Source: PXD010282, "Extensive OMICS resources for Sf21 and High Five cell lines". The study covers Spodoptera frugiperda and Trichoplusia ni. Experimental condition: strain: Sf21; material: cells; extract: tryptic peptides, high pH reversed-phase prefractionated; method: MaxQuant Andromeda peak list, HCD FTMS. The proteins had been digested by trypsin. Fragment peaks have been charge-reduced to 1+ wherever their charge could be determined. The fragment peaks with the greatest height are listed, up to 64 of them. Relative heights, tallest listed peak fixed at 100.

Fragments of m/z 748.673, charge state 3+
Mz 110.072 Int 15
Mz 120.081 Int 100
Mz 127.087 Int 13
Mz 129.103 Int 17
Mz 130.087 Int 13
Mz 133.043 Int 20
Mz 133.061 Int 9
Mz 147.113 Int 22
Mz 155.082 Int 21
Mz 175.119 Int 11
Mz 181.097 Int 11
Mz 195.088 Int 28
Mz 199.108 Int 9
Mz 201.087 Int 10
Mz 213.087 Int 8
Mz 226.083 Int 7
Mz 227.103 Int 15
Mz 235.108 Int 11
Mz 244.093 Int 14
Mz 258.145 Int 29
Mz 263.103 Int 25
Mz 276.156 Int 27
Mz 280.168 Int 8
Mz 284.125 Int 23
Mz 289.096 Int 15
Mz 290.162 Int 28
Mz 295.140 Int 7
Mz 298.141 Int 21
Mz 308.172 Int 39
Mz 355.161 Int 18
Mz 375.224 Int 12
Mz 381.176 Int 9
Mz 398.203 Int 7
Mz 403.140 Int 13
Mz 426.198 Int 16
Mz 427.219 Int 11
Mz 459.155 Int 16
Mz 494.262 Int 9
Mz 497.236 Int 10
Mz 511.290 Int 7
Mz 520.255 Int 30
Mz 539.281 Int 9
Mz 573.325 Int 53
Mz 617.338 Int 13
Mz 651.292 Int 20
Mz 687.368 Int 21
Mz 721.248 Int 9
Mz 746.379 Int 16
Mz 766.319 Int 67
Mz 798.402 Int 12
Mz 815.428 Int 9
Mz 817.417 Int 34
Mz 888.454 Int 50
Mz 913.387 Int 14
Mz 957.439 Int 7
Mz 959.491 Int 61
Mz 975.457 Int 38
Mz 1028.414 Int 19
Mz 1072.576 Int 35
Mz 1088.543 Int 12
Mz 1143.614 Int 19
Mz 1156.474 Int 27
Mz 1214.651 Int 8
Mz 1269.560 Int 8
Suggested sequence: HGLPDMDFDQLC(cam)QNPTVEK, confident
Elemental formula: C95H146N26O33S2 | Calculated mass: 2242.9987 Da | Share of listed intensity explained: 64% | Neutral mass: 2242.997 Da
Peak assignments:
immonium H: 110.072
immonium F: 120.081
y1-H2O: 129.103
y1-NH3: 130.087
immonium C(cam): 133.043
y1: 147.113
internal-PT-H2O: 181.097
b2: 195.088
internal-PT: 199.108
internal-PD: 213.087
internal-DF-CO: 235.108
internal-DQ: 244.093
y2-H2O: 258.145
internal-DF: 263.103
y2: 276.156
internal-C(cam)Q: 289.096
b3-H2O: 290.162
b3: 308.172
y3: 375.224
internal-C(cam)QN: 403.140
internal-PTVE: 427.219
internal-PDMD: 459.155
b5: 520.255
y5: 573.325
b6: 651.292
y6: 687.368
internal-PDMDFD: 721.248
b7: 766.319
y7-NH3: 798.402
y7: 815.428
b8: 913.387
y8-H2O: 957.439
y8: 975.457
b9: 1028.414
y9: 1088.543
b10: 1156.474
b11: 1269.560